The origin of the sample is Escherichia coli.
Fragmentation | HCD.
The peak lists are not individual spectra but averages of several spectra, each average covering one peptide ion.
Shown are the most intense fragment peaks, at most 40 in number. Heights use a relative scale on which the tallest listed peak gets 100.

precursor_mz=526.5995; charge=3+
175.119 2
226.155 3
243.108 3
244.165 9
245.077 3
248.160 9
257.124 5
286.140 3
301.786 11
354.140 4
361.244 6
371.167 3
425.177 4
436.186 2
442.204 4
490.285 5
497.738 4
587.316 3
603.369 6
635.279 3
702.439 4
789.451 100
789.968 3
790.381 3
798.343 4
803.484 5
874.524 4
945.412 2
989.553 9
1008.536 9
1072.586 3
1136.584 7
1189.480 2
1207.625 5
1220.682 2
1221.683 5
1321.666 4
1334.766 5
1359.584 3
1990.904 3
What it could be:
1) AGQNAM(ox)DATVLEITK: very high, 99%
Calculated monoisotopic mass: 1576.7767 Da
Intensity explained: 32%
Order taken from the database: A1-Q3, T14-K15
Marked peaks: {"y2": 248.160, "b3": 257.124, "b4-NH3": 354.140, "y3": 361.244, "b4": 371.167, "b5-NH3": 425.177, "b5": 442.204, "y4": 490.285, "y5": 603.369, "y6": 702.439, "y7": 803.484, "y8": 874.524, "y9": 989.553, "y10-CH4SO": 1072.586, "y10": 1136.584, "y11": 1207.625, "y12": 1321.666}